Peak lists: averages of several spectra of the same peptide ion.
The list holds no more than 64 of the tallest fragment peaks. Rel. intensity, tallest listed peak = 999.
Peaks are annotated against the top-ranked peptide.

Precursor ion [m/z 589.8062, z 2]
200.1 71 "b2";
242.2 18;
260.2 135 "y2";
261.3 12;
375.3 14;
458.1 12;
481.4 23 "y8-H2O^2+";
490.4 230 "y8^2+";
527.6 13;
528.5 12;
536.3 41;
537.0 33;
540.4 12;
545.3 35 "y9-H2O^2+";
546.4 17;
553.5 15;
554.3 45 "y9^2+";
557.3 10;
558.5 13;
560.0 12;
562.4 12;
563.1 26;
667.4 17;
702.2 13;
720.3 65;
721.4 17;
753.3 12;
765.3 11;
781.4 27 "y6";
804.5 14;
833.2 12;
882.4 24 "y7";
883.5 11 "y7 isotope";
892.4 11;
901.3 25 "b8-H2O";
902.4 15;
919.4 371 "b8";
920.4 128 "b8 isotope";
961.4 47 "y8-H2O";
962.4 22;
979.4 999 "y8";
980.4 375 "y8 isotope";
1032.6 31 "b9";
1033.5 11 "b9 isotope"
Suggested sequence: AKPTNYEDIK 99%
Calculated mass: 1177.5979 Da | Order taken from the database: N5-D8

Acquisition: The sample was taken from Schizosaccharomyces pombe. Dissociation method: CID. Fragment masses are of low resolution, good to about 0.5 m/z.